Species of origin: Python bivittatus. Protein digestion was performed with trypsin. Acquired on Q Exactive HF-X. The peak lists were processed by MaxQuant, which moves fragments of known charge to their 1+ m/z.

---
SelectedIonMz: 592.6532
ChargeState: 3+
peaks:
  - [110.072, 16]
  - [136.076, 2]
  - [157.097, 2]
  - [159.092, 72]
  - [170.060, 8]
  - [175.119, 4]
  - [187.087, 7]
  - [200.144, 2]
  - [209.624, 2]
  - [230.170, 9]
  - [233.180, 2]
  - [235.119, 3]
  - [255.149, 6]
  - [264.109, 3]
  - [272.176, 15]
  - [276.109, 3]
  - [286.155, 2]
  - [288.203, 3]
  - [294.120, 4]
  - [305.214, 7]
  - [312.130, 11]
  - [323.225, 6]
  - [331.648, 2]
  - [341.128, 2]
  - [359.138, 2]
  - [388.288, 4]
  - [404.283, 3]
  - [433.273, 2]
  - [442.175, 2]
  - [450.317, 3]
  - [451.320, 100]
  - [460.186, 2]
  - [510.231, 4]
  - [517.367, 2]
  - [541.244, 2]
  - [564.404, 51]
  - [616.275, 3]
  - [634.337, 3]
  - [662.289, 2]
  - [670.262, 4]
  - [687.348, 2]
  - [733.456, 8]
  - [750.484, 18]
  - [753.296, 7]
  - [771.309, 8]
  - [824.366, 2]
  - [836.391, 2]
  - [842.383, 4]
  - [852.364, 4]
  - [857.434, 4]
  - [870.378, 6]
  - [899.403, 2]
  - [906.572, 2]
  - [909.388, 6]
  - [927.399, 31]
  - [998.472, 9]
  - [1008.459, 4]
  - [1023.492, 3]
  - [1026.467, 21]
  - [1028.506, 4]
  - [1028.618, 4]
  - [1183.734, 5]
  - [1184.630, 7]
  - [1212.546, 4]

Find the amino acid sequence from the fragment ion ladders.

For precursor m/z 592.6532 and charge 3+: neutral mass 1774.938 Da.

y ladder (C-terminus first), start = water + proton (19.018):
y1 451.320: +432.302 = K(+304.21)
y2 564.404: +113.084 = L/I
y3 750.484: +186.080 = W
y? 906.572: +156.088 = perhaps R, or G + V (order unknown)
Beyond the last y ion, up to the whole peptide (MH+): 869.37 = a gap, not read here

b ions read from the N-terminal end; the starting point is a proton (1.007):
b? 312.130: +311.123 = a gap, not read here
b? 510.231: +198.101 = perhaps P + T (order unknown)
b? 670.262: +160.031 = C(+57.02)
b? 771.309: +101.047 = T
b? 870.378: +99.069 = V
b? 927.399: +57.021 = G
b? 1026.467: +99.068 = V
b? 1212.546: +186.079 = W
Beyond the last b ion, up to the whole peptide (MH+, less water): 545.39 = perhaps K(+304.21) + L/I (order unknown)

So far the sequence reads <311.123><198.101>C[+57.0215]TVGVWLK[+304.2071], with masses in place of the unread parts. Each L may be isoleucine.

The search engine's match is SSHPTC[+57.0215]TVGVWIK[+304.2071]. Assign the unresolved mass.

SSH weighs 311.123, for the gap of 311.123.
PT weighs 198.100, for the gap of 198.101.
Its calculated mass is 1774.936 Da, and the precursor gives 1774.938.

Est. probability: 99%
Interpreted peaks:
- 110.072: Imm-H
- 157.097: VG internal
- 159.092: Imm-W
- 235.119: HP internal
- 286.155: VW internal
- 294.120: b3-H2O+
- 305.214: whole tag
- 312.130: b3+
- 341.128: PTC[+57.0215]-H2O internal
- 359.138: PTC[+57.0215] internal
- 451.320: y1+
- 460.186: PTC[+57.0215]T internal
- 510.231: b5+
- 564.404: y2+
- 616.275: PTC[+57.0215]TVG internal
- 670.262: b6+
- 733.456: y3-NH3+
- 750.484: y3+
- 753.296: b7-H2O+
- 771.309: b7+
- 842.383: a8+
- 852.364: b8-H2O+
- 870.378: b8+
- 899.403: a9+
- 906.572: y5+
- 909.388: b9-H2O+
- 927.399: b9+
- 998.472: a10+
- 1008.459: b10-H2O+
- 1026.467: b10+
- 1212.546: b11+